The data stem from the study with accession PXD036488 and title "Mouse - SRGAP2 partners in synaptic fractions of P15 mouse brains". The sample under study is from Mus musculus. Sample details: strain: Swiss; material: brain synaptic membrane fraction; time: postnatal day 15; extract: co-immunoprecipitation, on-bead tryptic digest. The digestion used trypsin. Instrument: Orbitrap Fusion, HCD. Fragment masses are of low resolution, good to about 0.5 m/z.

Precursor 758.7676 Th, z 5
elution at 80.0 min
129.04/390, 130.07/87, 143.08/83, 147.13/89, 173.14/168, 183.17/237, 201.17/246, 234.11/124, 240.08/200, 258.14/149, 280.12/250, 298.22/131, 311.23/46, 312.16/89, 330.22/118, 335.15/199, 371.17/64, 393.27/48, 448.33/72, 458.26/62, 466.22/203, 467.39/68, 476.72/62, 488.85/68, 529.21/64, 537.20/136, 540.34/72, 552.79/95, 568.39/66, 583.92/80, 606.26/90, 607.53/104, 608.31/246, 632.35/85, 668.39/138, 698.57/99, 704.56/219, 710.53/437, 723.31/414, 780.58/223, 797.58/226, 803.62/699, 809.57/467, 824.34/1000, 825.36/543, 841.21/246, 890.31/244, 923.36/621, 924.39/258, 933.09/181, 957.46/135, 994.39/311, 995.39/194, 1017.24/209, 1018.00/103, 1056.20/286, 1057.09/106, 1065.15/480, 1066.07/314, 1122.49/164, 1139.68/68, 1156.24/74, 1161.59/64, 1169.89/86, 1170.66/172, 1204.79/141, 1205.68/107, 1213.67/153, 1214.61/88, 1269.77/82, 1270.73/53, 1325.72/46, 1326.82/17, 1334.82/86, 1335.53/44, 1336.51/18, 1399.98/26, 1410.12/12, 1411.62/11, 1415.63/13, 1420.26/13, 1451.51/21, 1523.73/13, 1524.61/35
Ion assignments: 129.04 y1-H2O, 147.13 y1, 234.11 y2, 280.12 b5^2, 335.15 y3, 448.33 y4-H2O, 466.22 y4, 467.39 y4 isotope, 476.72 b8^2, 537.20 y5, 540.34 b5-H2O, 583.92 b10^2, 608.31 y6, 710.53 b18^3, 723.31 y7, 780.58 b20^3, 809.57 b21^3, 824.34 y8, 825.36 y8 isotope, 890.31 b15^2 or b23^3, 923.36 y9, 933.09 b24^3, 994.39 y10, 995.39 y10 isotope, 1065.15 b18^2, 1122.49 y11, 1169.89 b20^2, 1204.79 b21-H2O^2, 1213.67 b21^2, 1325.72 b23-H2O^2, 1334.82 b23^2, 1523.73 b13
Ranking:
1. EDQKGQEHTIDELKQDSFPISLEQAVTDAAMTSK (prob. 98%)
Formula: C160H257N43O61S; Mass error: -0.9 ppm; Share of listed intensity explained: 55%; Backbone bonds with an ion: 18 of 33; Protein: Microtubule-associated protein 2 (Map2, P20357); Neutral mass: 3788.802 Da; Stretches of unproven order: E1-G5, Q6-H8, T9-I10, D11-L13, K14-F18, P19-I20, L22-E23